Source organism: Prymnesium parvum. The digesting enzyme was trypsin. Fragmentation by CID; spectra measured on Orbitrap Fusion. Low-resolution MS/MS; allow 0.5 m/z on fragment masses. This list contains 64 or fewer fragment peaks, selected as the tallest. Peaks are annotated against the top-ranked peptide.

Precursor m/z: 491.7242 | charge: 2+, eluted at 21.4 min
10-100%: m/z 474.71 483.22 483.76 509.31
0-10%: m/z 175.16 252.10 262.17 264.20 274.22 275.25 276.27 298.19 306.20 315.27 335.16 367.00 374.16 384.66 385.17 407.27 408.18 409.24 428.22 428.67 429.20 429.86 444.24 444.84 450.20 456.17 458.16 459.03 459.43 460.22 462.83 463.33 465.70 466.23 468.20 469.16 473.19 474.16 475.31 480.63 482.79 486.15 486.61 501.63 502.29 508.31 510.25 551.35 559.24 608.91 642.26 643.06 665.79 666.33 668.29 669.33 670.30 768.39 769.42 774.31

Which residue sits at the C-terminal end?
Arginine, written R.

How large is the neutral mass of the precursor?
981.434 Da, which is the difference m/z − 1.00728 multiplied by 2.

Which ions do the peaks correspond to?
175.16 = y1; 306.20 = y2; 407.27 = y3; 508.31 = y4; 668.29 = y5; 315.27 = b3; 475.31 = b4; 458.16 = b4-NH3; 483.22 = parent-H2O^2

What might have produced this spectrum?
QSVC[+57.0215]TTMR - almost certain

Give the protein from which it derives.
Uncharacterized protein (AB1Y20_017023, A0AB34IB99), residues 148 to 155.